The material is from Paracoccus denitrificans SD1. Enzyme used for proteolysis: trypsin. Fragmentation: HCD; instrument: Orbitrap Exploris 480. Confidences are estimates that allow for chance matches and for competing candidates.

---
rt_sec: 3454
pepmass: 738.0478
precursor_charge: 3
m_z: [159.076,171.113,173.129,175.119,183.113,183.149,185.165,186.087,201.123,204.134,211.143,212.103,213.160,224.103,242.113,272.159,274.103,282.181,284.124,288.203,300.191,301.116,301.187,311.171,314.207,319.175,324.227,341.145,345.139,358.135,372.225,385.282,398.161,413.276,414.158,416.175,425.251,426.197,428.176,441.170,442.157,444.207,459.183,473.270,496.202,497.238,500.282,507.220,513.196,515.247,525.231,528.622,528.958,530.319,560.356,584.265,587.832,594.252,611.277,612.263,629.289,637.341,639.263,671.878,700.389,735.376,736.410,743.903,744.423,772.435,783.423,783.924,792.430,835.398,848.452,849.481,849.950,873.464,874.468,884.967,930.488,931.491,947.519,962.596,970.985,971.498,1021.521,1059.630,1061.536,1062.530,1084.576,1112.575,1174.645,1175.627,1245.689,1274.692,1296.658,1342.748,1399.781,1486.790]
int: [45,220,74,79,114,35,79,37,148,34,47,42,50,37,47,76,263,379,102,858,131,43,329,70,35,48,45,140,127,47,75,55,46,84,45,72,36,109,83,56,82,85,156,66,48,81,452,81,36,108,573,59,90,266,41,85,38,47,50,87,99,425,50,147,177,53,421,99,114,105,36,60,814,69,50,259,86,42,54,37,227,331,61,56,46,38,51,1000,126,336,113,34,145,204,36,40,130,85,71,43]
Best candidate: AVTGDANPSGPADPLIVHPDIR - near certain, 99%
Monoisotopic mass: 2211.1284 Da
Error: -3.1 ppm
Intensity explained: 62%
Cleavages seen: 17 of 21
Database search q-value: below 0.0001
Protein: 3-methylmercaptopropionyl-CoA dehydrogenase (Pden_2868, A1B608)
Protein positions: 324-345
Species: Paracoccus denitrificans
Fragment assignments: 1059.630 y9; 288.203 y2; 792.430 y15^2; 525.231 PSGPAD internal; 500.282 y4; 637.341 y5; 736.410 y6; 1062.530 y21-17^2; 530.319 y9^2; 274.103 TGD internal; 171.113 b2; 700.389 y13^2; 671.878 y12^2; 341.145 GPAD internal; 345.139 TGDA internal; 426.197 b5-18; 515.247 b6; 284.124 PAD internal; 743.903 y14^2; 629.289 b7; 612.263 b7-17; 444.207 b5; 1342.748 y12; 497.238 b6-18; 175.119 y1; 185.165 IV-28 internal; 272.159 b3; 311.171 b4-18; 783.924 y15-17^2; 1021.521 y20^2; 213.160 IV internal; 611.277 b7-18; 319.175 y5^2; 358.135 GDAN internal; 242.113 PSG internal; 211.143 PL internal; 159.076 TG internal; 324.227 PLI internal; 1486.790 y14; 301.116 DAN internal; 212.103 NP internal; 560.356 PLIVH internal; 587.832 y10^2; 884.967 y17^2; 224.103 PSG-18 internal; 186.087 AN internal; 425.251 y7^2; 783.423 y15-18^2; 1245.689 y11; 183.149 PL-28 internal
Probably mixed in: VTVIMGEASLTAPGK (2+), giving 201.123 b2; 204.134 y2; 300.191 b3; 301.187 y3; 372.225 y4; 413.276 b4; 473.270 y5; 744.423 y8; 873.464 y9; 930.488 y10; 1061.536 y11